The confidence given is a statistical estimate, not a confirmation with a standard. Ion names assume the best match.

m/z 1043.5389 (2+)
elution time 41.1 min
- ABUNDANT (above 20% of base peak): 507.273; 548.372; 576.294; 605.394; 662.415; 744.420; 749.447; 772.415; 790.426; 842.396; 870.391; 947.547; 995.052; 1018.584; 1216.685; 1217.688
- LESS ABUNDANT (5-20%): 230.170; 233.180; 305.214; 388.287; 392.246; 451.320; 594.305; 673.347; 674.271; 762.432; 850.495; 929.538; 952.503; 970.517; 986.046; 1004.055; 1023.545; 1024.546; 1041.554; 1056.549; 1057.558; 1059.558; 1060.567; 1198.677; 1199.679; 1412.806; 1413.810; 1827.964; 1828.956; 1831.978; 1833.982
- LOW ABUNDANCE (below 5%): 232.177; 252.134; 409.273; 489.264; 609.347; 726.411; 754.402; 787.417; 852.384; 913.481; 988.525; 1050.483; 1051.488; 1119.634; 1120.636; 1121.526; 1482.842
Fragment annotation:
mz,ion
451.320,y1
548.372,y2
605.394,y3
662.415,y4
749.447,y5
850.495,y6
947.547,y7
1018.584,y8
1119.634,y9
1216.685,y10
1412.806,y12
392.246,b1
507.273,b2
674.271,b3
870.391,b5
929.538,y7-H2O
1198.677,y10-H2O
489.264,b2-H2O
576.294,b3-H3PO4
673.347,b4-H3PO4
772.415,b5-H3PO4
852.384,b5-H2O
970.517,b7-H3PO4
1050.483,b7-H2O
1041.554,b8-H3PO4
1121.526,b8-H2O
842.396,a5
305.214,intact tag
1051.488,b7-H2O isotope
1120.636,y9 isotope
1199.679,y10-H2O isotope
1217.688,y10 isotope
Leading candidate: (tmtpro)-SDS(ph)PVPTAPTSGGPK(tmtpro)
Confidence: 99%
Error: -0.4 ppm; Cleavages seen: 13 of 14; Protein's organism: Homo sapiens; Stretches of unproven order: P4-V5

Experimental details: Sample source (organism): Homo sapiens. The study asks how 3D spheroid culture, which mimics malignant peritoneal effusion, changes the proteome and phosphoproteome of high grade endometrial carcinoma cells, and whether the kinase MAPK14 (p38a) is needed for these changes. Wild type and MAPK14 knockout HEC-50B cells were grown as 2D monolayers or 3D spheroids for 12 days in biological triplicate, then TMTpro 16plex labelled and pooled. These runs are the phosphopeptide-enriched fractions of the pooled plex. Sample details: strain: HEC-50B; material: cells; time: 12 days culture; extract: phosphopeptides (Fe-NTA enrichment); mixed conditions: wild type and MAPK14 knockout, 2D monolayer and 3D spheroid; fraction: 1. Peptides were produced with trypsin as the protease. MS instrument: Orbitrap Exploris 480 | fragmentation: HCD.